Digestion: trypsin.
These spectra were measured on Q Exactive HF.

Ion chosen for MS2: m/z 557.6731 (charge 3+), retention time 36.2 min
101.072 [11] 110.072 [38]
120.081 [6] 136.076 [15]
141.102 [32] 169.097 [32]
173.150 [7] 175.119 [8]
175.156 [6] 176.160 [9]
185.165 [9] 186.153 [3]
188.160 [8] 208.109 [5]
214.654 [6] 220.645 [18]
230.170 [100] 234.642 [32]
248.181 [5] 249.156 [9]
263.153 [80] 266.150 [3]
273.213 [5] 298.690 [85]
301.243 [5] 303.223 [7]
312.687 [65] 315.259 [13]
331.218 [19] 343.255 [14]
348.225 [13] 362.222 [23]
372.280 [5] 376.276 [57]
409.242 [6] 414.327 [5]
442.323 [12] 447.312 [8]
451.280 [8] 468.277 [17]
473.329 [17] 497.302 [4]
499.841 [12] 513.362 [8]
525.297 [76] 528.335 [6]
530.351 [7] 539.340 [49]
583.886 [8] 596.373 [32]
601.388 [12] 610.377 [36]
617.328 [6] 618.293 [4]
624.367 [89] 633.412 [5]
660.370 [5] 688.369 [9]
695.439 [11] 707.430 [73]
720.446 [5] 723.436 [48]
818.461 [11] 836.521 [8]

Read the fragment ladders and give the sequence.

For precursor m/z 557.6731 and charge 3+: neutral mass 1669.997 Da.

The y-ion series, read from the C-terminus, with a start of 19.018 (water plus a proton):
y1 376.276: +357.258 = K(+229.16)
y2 539.340: +163.064 = Y
y3 610.377: +71.037 = A
y4 707.430: +97.053 = P
Delta (MH+ - last y): 963.57 = a stretch of undetermined residues

b ladder from the N-terminus, baseline proton = 1.007:
b1 331.218: +330.211 = T with the terminal +229.16
b2 468.277: +137.059 = H
b3 525.297: +57.020 = G
b4 624.367: +99.070 = V
b5 723.436: +99.069 = V
b6 836.521: +113.085 = L/I

Joining the ladders at b 836.521 and y 707.430: 128.06 = Q

For the matched peptide, (tmt)-THGVVIQPAYK(tmt), the calculated mass is 1669.992 Da. Caveat: nothing in these steps tells L from I.

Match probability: 99%
Peak labels:
mz,ion
101.072,Q immonium
110.072,H immonium
136.076,Y immonium
141.102,PA-CO internal
169.097,PA internal
230.170,intact tag
234.642,b2 2+
263.153,b3 2+
303.223,a1
312.687,b4 2+
331.218,b1
362.222,b5 2+
376.276,y1
468.277,b2
497.302,a3
525.297,b3
539.340,y2
596.373,a4
610.377,y3
624.367,b4
695.439,a5
707.430,y4
723.436,b5
818.461,y5-NH3
836.521,b6